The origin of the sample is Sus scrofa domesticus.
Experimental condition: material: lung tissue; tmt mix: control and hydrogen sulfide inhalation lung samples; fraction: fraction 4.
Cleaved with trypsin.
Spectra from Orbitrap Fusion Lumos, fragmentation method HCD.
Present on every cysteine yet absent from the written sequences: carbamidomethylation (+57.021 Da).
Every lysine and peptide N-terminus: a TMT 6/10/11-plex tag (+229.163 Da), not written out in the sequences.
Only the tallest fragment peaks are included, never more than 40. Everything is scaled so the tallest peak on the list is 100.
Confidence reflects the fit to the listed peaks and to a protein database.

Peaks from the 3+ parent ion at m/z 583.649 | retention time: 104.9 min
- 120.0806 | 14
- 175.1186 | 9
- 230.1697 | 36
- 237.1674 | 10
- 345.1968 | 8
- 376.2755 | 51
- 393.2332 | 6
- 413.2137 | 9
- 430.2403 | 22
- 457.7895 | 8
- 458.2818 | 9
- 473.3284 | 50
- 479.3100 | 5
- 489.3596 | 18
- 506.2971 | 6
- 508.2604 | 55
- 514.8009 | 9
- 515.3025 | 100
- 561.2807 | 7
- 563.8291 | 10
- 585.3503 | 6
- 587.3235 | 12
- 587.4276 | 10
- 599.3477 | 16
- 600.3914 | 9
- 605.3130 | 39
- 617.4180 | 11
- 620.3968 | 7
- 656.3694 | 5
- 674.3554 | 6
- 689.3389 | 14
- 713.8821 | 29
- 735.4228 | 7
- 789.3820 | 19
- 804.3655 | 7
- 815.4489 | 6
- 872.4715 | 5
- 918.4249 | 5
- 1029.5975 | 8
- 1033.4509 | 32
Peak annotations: 376.2755: y1; 230.1697: cleaved tag; 1033.4509: b7; 789.3820: b5; 489.3596: y2; 587.3235: b3; 617.4180: y3; 600.3914: y3-17; 458.2818: b2; 345.1968: b1; 674.3554: b4; 918.4249: b6
Top candidate: DLESDEDVQIK
Assignment confidence: 0.99
Mods: only the fixed ones | Chemical formula: C69[13C]8H127N15[15N]2O28 | Theoretical neutral mass: 1747.9246 Da | Matched intensity: 31% | Bonds covered: 10 of 10 | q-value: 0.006 | Observed mass: 1747.925 Da
Probable second peptide in the scan: YDPPLEDGAMPSAR/3 at m/z 583.29, with 175.1186: y1; 430.2403: y4; 508.2604: b2; 561.2807: y5; 605.3130: b3; 689.3389: y7; 804.3655: y8; 815.4489: b5